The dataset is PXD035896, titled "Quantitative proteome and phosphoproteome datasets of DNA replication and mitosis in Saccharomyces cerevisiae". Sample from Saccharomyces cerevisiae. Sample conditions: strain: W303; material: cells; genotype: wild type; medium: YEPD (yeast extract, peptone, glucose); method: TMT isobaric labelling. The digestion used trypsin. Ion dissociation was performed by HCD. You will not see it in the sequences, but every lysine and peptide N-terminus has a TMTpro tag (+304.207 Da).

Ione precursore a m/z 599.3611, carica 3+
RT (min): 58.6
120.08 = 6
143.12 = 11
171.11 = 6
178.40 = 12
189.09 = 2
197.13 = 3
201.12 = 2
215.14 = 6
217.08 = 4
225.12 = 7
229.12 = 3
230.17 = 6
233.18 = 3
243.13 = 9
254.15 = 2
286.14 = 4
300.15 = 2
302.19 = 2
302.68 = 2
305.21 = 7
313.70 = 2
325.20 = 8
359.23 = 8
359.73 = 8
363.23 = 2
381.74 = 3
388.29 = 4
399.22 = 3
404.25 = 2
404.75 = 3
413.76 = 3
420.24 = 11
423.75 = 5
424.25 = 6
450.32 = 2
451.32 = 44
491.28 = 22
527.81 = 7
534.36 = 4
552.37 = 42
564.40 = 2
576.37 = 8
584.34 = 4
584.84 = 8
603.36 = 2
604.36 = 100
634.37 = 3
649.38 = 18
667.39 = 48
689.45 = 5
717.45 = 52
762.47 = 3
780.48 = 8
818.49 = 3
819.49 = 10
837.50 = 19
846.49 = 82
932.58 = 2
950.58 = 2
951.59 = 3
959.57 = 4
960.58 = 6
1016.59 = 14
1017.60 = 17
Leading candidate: DALIELGLDTK
Estimated confidence: 99%
Other possibilities: none in contention
PTMs: only the fixed ones; Formula: C68[13C]14H140N14[15N]4O25; Theoretical neutral mass: 1795.0588 Da; Precursor mass error: +1.5 ppm; Share of listed intensity explained: 84%; Cleavages seen: 10 of 10; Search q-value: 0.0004; Protein: ATP-dependent 6-phosphofructokinase subunit alpha (PFK1, P16861); Protein positions: 472-482; Stretches of unproven order: none
Fragment annotation: b3 at 604.36 | b5 at 846.49 | b4 at 717.45 | y3 at 667.39 | y1 at 451.32 | y2 at 552.37 | b2 at 491.28 | y5 at 837.50 | y3-18 at 649.38 | b7 iso1 at 1017.60 | b7 at 1016.59 | int. LG-28 at 143.12 | b1 at 420.24 | y5-18 at 819.49 | int. IE at 243.13 | y4 at 780.48 | a3 at 576.37 | y3-18(2+) at 325.20 | cleaved tag at 305.21 | int. IE-18 at 225.12 | int. LG at 171.11 | int. IE-28 at 215.14 | a4 at 689.45 | int. GLD at 286.14 | b6 at 959.57 | y2-18 at 534.36 | int. DT at 217.08 | int. LD at 229.12 | a5 at 818.49 | int. LGLD at 399.22 | y4-18 at 762.47 | y4-18(2+) at 381.74 | int. LD-28 at 201.12 | y6 at 950.58 | int. ELG at 300.15 | y6-18 at 932.58 | int. DT-28 at 189.09